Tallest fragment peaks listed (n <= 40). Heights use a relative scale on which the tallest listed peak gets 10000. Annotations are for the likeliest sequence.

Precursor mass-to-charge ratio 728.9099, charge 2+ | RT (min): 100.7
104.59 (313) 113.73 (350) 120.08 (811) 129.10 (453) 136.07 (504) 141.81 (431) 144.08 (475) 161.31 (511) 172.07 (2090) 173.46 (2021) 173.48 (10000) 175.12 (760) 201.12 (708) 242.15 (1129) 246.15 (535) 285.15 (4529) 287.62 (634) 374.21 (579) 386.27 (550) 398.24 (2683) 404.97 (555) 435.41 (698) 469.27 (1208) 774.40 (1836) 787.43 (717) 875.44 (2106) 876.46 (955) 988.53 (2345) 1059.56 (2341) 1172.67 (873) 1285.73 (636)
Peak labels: y1 = 175.12, y2 = 246.15, y3 = 374.21, y7 = 774.40, y8 = 875.44, y9 = 988.53, y10 = 1059.56, y11 = 1172.67, y12 = 1285.73, b1 = 172.07, b2 = 285.15, b3 = 398.24, b4 = 469.27, a1 = 144.08
Peptide call: (carb)-QLLALTSELAQAR (90%)
Modified residues: carbamylation on the N-terminus; Elemental formula: C62H109N19O21; Intensity explained: 52%

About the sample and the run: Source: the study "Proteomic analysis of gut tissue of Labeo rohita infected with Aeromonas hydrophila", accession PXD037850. The sample is from Labeo rohita. Sample conditions: material: intestine tissue; treatment: vehicle (PBS injection); time: 48 hours post infection. Digested with trypsin. The mass spectrometer used was Orbitrap Fusion, with HCD as the fragmentation method.